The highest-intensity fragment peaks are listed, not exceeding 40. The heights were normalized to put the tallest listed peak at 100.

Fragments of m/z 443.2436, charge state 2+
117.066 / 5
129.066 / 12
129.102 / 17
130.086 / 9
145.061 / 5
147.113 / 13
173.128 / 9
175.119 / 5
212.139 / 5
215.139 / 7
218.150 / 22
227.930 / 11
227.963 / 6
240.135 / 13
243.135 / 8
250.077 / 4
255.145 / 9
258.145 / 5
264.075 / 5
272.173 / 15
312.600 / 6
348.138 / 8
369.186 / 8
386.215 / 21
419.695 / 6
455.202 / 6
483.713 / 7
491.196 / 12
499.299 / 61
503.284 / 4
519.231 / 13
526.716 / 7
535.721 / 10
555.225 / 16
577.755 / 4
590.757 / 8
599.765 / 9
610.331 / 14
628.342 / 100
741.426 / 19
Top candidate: GSIEINPR, very high
Modified residues: none; Share of listed intensity explained: 56%; Bond coverage: 6 of 7; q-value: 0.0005; Protein: Quinone oxidoreductase (CRYZ, A0A0P6JBQ4); Position in protein: 250-257; Species: Heterocephalus glaber; Observed mass: 884.473 Da; Residues whose order the peaks leave open: G1-S2
Fragment ions: y1 +R (175.12), y2 +P (272.17), y3 +N (386.22), y4 +I (499.30), y5 +E (628.34), y6 +I (741.43), b2 +GS (145.06), b3 +I (258.15), y2-NH3 (255.15), y3-NH3 (369.19), y5-H2O (610.33), b3-H2O (240.14), a2 (117.07), int IE-CO (215.14), int IE (243.14)

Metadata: Species in the dataset: Mus musculus and Heterocephalus glaber. Recorded for this sample: extract: in-gel tryptic digest. The sample was digested using trypsin. Acquisition: HCD on Orbitrap Exploris 480.